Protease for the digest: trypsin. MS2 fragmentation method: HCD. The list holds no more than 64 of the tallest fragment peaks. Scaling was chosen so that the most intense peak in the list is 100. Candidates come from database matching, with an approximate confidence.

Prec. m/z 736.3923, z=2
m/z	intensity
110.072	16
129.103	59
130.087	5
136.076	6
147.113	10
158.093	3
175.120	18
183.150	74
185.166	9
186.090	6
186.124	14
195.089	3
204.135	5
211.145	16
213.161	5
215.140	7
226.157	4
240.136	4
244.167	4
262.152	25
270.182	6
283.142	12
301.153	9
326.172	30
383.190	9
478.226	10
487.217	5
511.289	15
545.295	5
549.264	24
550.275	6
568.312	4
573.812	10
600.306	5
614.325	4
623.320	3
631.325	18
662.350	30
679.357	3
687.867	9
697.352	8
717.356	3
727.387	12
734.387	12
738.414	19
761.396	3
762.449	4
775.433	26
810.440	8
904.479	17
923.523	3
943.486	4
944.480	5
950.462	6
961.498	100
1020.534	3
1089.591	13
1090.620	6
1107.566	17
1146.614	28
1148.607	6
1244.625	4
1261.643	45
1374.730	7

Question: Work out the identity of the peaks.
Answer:
* 158.093 = y1-NH3
* 175.120 = y1
* 183.150 = a2
* 186.124 = int. GK
* 211.145 = b2
* 262.152 = y2
* 301.153 = int. DGK
* 326.172 = b3
* 383.190 = b4
* 478.226 = y4
* 511.289 = b5
* 545.295 = y10^2+
* 549.264 = y5
* 568.312 = b6
* 573.812 = y11^2+
* 631.325 = y12^2+
* 662.350 = y6
* 679.357 = y13-NH3^2+
* 687.867 = y13^2+
* 697.352 = b7
* 727.387 = precursor-H2O^2+
* 775.433 = y7
* 810.440 = b8
* 904.479 = y8
* 923.523 = b9
* 943.486 = y9-H2O
* 944.480 = y9-NH3
* 961.498 = y9
* 1089.591 = y10
* 1146.614 = y11
* 1244.625 = y12-NH3
* 1261.643 = y12
* 1374.730 = y13

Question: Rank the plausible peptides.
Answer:
1. PIDGKGEIIASESR (99%)